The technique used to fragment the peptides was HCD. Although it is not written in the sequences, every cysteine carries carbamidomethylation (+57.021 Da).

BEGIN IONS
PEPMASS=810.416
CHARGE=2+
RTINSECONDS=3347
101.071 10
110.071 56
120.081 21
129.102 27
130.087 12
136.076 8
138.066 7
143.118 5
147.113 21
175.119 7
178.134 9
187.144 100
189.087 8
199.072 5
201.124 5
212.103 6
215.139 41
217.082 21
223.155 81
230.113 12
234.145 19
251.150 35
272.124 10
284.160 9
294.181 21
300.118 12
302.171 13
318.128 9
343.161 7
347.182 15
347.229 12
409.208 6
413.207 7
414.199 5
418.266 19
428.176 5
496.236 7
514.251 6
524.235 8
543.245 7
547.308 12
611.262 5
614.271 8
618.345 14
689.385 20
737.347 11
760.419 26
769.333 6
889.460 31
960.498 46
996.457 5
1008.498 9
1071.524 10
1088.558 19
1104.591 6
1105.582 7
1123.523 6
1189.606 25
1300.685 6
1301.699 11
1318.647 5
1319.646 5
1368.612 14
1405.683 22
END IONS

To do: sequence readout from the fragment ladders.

Precursor m/z 810.416, charge 2+, neutral mass 1618.817 Da.

Series: y; read from: C-terminus; start: water plus a proton (19.018):
y1 147.113: +128.095 = K
y2 234.145: +87.032 = S
y3 347.229: +113.084 = L/I
y4 418.266: +71.037 = A
y5 547.308: +129.042 = E
y6 618.345: +71.037 = A
y7 689.385: +71.040 = A
y8 760.419: +71.034 = A
y9 889.460: +129.041 = E
y10 960.498: +71.038 = A
y11 1088.558: +128.060 = Q
y12 1189.606: +101.048 = T
y13 1318.647: +129.041 = E
y14 1405.683: +87.036 = S
From the last y ion to the whole peptide (MH+): 214.14 = possibly L/I + T

Reading the b ions from the N-terminus, with a proton (1.007) as the start:
b2 215.139: +214.132 = possibly L/I + T
b3 302.171: +87.032 = S

The steps fix [214.132]SETQAEAAAEALSK, where a mass stands for residues that they leave open. Mass does not tell L from I, so L stands for either.

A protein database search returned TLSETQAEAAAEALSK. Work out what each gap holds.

214.132 Da is TL, whose residues add up to 214.132.
Peptide mass: 1618.805 Da (calculated).

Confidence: 90%
Peak identities:
mz,ion
101.07,immonium Q
129.10,y1-H2O+
130.09,y1-NH3+
147.11,y1+
187.14,a2+
189.09,int. SE-CO
199.07,int. SE-H2O
201.12,int. LS
212.10,int. TQ-H2O
215.14,b2+
217.08,int. SE
230.11,int. TQ
234.15,y2+
272.12,int. AEA
284.16,b3-H2O+
300.12,int. SET-H2O
302.17,b3+
318.13,int. SET
343.16,int. AEAA
347.23,y3+
413.21,b4-H2O+
418.27,y4+
514.25,b5-H2O+
547.31,y5+
618.35,y6+
689.39,y7+
760.42,y8+
889.46,y9+
960.50,y10+
1071.52,y11-NH3+
1088.56,y11+
1189.61,y12+
1318.65,y13+
1319.65,y13+ isotope
1405.68,y14+
Another precursor seems to contribute: HINMDGTINVDDFK, charge 2, m/z 809.88; its peaks: b2+ 251.15, y2+ 294.18, y3+ 409.21, b4+ 496.24, y4+ 524.24, b5+ 611.26, y6+ 737.35, b7+ 769.33, b9+ 996.46, y9+ 1008.50, y10+ 1123.52, y12+ 1368.61